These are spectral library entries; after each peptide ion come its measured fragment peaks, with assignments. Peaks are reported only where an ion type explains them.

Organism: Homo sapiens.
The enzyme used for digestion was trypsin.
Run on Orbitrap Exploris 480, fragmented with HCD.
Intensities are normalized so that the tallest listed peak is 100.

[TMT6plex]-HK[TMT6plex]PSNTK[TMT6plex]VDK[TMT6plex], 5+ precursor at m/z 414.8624
1. 110.071	40 "imm(H)"
2. 184.118	8 "b1++"
3. 230.170	100 "cleaved tag"
4. 362.747	47 "b2++"
5. 367.228	13 "b1+"
6. 376.276	34 "y1+"
7. 454.789	6 "b4++"
8. 473.292	8 "y2-H2O+"
9. 474.319	12 "y4++"
10. 491.302	27 "y2+"
11. 503.297	3 "b5-NH3++"
12. 511.810	19 "b5++"
13. 524.842	4 "y5++"
14. 581.863	3 "y6++"
15. 582.363	3 "y6++ isotope"
16. 590.371	17 "y3+"
17. 616.368	3 "y7-H2O++"
18. 625.373	4 "y7++"
19. 673.406	5 "TK[TMT6plex]VD internal"
How sure: almost certain